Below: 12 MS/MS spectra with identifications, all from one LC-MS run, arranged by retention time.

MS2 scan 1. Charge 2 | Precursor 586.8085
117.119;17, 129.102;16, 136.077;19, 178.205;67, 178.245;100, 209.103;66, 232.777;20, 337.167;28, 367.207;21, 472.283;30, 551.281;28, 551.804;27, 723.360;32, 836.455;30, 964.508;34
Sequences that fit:
* AHQLVQEGYK [0.90]
Assigned peaks:
ion	m/z
y6	723.360
y7	836.455
y8	964.508
y9²⁺	551.281
b2	209.103
b3	337.167
y1-H2O	129.102
immonium Y	136.077

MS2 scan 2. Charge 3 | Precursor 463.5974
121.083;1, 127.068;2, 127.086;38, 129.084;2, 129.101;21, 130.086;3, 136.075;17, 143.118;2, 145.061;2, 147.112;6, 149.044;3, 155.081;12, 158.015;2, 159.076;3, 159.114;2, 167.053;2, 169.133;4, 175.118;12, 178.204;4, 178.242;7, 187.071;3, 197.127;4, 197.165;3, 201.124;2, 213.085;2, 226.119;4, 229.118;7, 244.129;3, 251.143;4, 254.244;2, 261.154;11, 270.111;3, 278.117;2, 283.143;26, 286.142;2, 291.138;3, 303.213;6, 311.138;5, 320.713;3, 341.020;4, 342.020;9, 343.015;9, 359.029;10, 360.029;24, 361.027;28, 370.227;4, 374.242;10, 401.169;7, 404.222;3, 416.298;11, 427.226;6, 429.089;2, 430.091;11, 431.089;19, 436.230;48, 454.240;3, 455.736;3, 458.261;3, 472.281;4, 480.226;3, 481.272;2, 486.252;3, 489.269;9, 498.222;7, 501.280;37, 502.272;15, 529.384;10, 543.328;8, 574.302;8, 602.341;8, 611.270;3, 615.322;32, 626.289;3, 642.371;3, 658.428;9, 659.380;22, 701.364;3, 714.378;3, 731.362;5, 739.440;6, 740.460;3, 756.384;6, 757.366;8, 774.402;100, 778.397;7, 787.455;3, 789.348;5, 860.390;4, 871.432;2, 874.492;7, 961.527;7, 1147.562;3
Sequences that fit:
* KLDASSEELLKR [0.90]
Assigned peaks:
ion	m/z
y1	175.118
y2	303.213
y3	416.298
y4	529.384
y5	658.428
y6	787.455
y7	874.492
y8	961.527
y8²⁺	481.272
y10²⁺	574.302
b7	731.362
b8	860.390
y5-H2O²⁺	320.713

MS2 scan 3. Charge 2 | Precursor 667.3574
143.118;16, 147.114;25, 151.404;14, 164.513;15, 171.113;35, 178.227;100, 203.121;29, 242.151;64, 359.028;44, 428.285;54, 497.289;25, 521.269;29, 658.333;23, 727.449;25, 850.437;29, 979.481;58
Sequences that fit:
* VAALEETVVQM[+15.9949]K [0.99]
Assigned peaks:
ion	m/z
y1	147.114
y7	850.437
y8	979.481
b2	171.113
b3	242.151
a2	143.118

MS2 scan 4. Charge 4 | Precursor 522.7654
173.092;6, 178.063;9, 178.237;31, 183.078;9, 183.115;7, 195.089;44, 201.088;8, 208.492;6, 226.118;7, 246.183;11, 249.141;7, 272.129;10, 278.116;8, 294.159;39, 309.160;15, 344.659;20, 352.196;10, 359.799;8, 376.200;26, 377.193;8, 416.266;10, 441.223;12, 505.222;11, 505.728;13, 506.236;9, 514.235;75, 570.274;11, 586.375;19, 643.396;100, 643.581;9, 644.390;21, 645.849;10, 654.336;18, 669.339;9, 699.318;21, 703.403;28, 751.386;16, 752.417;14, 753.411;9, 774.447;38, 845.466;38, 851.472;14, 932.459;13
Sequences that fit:
* GHVFEEVQRPGTPMYNVK [0.90]
Assigned peaks:
ion	m/z
y2	246.183
y5	654.336
y6	751.386
y6²⁺	376.200
y11²⁺	645.849
b2	195.089
b3	294.159
b4	441.223
b5	570.274
b6	699.318
b12²⁺	669.339

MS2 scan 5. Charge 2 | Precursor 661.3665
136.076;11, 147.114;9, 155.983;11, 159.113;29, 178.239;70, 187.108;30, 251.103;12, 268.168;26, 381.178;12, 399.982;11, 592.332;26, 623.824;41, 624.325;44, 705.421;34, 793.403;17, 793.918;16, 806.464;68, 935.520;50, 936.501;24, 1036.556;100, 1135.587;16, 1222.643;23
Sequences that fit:
* VSVTETITSSAVK [0.99]
Assigned peaks:
ion	m/z
y1	147.114
y6	592.332
y7	705.421
y8	806.464
y9	935.520
y10	1036.556
y12	1222.643
b2	187.108
b3-H2O	268.168
a2	159.113

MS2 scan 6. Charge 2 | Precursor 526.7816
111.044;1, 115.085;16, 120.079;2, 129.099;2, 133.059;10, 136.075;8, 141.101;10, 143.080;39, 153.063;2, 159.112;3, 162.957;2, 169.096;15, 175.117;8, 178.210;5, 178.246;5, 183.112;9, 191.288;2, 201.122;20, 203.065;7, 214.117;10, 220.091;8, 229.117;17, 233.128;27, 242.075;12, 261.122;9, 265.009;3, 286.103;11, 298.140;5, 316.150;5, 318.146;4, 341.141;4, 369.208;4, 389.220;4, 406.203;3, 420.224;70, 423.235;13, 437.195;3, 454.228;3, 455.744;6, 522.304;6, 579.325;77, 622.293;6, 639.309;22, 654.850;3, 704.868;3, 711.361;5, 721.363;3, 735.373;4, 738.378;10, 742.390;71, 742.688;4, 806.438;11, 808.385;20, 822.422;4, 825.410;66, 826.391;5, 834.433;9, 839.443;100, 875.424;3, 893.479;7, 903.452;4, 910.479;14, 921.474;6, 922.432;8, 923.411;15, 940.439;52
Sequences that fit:
* AAAPYGVFTR [0.99]
Assigned peaks:
ion	m/z
y1	175.117
y3	423.235
y4	522.304
y5	579.325
y6	742.390
y7	839.443
y7²⁺	420.224
y8	910.479
y8²⁺	455.744
b2	143.080
b3	214.117
y3-NH3	406.203
y7-NH3	822.422
a2	115.085
internal AP-CO	141.101
internal AP	169.096
internal PY-CO	233.128
internal PY	261.122
internal PYG	318.146
immonium F	120.079
immonium Y	136.075

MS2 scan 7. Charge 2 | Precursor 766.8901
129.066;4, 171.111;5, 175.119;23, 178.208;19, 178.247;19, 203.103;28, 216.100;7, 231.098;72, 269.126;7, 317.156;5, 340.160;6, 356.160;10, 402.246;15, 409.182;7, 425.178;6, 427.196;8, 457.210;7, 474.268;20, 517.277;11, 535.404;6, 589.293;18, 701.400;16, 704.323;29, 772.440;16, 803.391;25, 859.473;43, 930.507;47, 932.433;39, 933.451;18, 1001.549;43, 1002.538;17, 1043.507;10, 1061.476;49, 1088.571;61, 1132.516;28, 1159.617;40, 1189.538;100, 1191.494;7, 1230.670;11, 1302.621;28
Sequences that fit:
* GASSAASAASAAIDNIR [0.99]
Assigned peaks:
ion	m/z
y1	175.119
y3	402.246
y4	517.277
y6	701.400
y7	772.440
y8	859.473
y9	930.507
y10	1001.549
y11	1088.571
y12	1159.617
y13	1230.670
b2	129.066
b3	216.100
b5-H2O	356.160
b6-H2O	427.196
Looks chimeric with: TEIGAEEVDDALDR [z=2] - b2 231.098, y4 474.268, y6 704.323, y7 803.391, y10 1132.516, y11 1189.538, y12 1302.621

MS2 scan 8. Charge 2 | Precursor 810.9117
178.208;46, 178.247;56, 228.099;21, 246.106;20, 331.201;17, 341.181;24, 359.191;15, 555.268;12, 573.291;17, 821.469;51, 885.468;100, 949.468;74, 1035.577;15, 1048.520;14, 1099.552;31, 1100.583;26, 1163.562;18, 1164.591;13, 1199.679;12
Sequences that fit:
* TGSIVDVPVGM[+15.9949]GM[+15.9949]LGR [0.90]
Assigned peaks:
ion	m/z
y9	949.468
y10	1048.520
y11	1163.562
b3	246.106
b4	359.191
b6	573.291
y9-CH4SO	885.468
y11-CH4SO	1099.552
b3-H2O	228.099
b4-H2O	341.181
b6-H2O	555.268

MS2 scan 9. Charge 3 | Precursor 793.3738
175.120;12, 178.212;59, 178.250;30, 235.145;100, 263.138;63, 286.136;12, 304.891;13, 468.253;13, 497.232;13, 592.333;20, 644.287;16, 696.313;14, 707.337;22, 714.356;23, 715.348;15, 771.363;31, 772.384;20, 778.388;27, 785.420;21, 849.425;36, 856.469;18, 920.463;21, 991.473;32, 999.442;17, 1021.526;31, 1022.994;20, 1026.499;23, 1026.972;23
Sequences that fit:
* YVAPTSVEEAYM[+15.9949]TAAADAAM[+15.9949]KR [0.90]
Assigned peaks:
ion	m/z
y1	175.120
y5	592.333
y6	707.337
y7	778.388
y8	849.425
y9	920.463
y10	1021.526
b2	263.138
y9-CH4SO	856.469
a2	235.145

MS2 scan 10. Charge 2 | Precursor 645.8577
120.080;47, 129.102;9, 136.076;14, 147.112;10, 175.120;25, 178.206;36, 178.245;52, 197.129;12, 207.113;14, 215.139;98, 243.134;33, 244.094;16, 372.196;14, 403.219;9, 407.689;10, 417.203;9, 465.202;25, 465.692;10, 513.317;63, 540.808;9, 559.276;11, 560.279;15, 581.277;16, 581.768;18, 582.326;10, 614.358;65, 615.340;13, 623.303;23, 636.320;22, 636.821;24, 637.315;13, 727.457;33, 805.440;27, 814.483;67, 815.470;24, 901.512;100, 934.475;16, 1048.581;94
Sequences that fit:
* EIFSSLTPLQR [0.99]
Assigned peaks:
ion	m/z
y1	175.120
y4	513.317
y5	614.358
y6	727.457
y7	814.483
y8	901.512
y9	1048.581
b2	243.134
b3-H2O	372.196
a2	215.139
immonium F	120.080

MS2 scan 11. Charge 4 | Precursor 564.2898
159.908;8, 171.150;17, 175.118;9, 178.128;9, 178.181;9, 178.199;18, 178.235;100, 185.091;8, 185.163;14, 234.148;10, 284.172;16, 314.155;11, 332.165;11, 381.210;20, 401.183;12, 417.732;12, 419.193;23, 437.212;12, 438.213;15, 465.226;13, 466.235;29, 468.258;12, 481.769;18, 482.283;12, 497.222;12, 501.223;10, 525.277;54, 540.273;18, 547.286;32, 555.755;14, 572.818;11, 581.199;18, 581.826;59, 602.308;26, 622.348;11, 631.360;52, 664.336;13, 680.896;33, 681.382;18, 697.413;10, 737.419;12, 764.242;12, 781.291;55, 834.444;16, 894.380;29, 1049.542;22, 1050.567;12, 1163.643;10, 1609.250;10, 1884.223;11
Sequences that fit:
* M[+15.9949]GFNDAEIVVLSGAHTLGAAHK [0.90]
Assigned peaks:
ion	m/z
y2	284.172
y7	697.413
y8	834.444
y8²⁺	417.732
y10²⁺	481.769
y11	1049.542
y11²⁺	525.277
y12²⁺	581.826
y13²⁺	631.360
y14²⁺	680.896
y15²⁺	737.419
b5	581.199
b7	781.291
b8	894.380
y5-NH3	466.235
y12-H2O²⁺	572.818
y13-H2O²⁺	622.348
b7-NH3	764.242

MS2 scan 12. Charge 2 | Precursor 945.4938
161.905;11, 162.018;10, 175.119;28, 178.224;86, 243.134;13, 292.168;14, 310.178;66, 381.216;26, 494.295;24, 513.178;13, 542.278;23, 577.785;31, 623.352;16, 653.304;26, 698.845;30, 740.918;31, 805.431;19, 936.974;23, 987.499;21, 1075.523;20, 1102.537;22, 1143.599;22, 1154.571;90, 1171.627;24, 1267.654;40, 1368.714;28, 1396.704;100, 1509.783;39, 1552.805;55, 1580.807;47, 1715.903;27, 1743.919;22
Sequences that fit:
* FFDSRPLYGAIELAYK [0.90]
Assigned peaks:
ion	m/z
y2	310.178
y3	381.216
y4	494.295
y5	623.352
y13²⁺	740.918
b5	653.304
b9²⁺	542.278
b10	1154.571
b10²⁺	577.785
b11	1267.654
b12	1396.704
b12²⁺	698.845
b13	1509.783
b14	1580.807
b15	1743.919
y2-H2O	292.168
prec-NH3²⁺	936.974
internal IE	243.134

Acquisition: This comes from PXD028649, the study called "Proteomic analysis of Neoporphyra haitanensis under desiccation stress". Organism: Pyropia haitanensis. The study asks how the intertidal red alga Neoporphyra haitanensis responds at the protein level to desiccation and rehydration cycling. Thalli were air-dried to set relative water contents and then rehydrated. These runs compare fully hydrated thalli with thalli dried to 5% relative water content, using label-free proteomics. Sample details: material: thalli; treatment: hydrated (control). Protein digestion was performed with trypsin. Fragment spectra were generated by HCD and measured on Orbitrap Fusion Lumos.